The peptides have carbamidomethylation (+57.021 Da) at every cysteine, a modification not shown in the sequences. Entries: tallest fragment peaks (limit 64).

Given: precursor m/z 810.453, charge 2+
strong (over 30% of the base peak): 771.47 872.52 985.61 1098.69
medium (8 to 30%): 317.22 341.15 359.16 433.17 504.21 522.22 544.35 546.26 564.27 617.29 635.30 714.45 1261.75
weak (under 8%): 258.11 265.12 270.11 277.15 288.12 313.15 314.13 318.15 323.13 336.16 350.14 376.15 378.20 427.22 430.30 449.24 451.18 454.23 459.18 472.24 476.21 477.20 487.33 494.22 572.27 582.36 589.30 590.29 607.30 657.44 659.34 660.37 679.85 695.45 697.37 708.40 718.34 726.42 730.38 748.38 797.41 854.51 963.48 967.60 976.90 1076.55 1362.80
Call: ADATYLITGGLGGLGLK
Estimated confidence: confident
Modifications: none | Calculated mass: 1618.8930 Da | From protein: Polyketide synthase (MXAN_4528, Q1D3S7) | Residues: 1457-1473 | Neutral mass: 1618.891 Da | Order taken from the database: A1-A3, G15-K17
Interpreted peaks: 317.22 is y3+ +GLK, 430.30 is y4+ +L, 487.33 is y5+ +G, 544.35 is y6+ +G, 657.44 is y7+ +L, 714.45 is y8+ +G, 771.47 is y9+ +G, 872.52 is y10+ +T, 985.61 is y11+ +I, 1098.69 is y12+ +L, 1261.75 is y13+ +Y, 1362.80 is y14+ +T, 258.11 is b3+ +ADA, 359.16 is b4+ +T, 522.22 is b5+ +Y, 635.30 is b6+ +L, 963.48 is b10+, 854.51 is y10-H2O+, 967.60 is y11-H2O+, 341.15 is b4-H2O+, 504.21 is b5-H2O+, 617.29 is b6-H2O+, 730.38 is b7-H2O+, 265.12 is internal TY, 270.11 is internal DAT-H2O, 277.15 is internal YL, 288.12 is internal DAT, 318.15 is internal ATY-H2O, 336.16 is internal ATY, 378.20 is internal TYL, 449.24 is internal ATYL, 451.18 is internal DATY

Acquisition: The sample was taken from Myxococcus xanthus DK 1622. Digestion: trypsin. The fragmentation method was HCD, and the measurements were made on Orbitrap Exploris 480.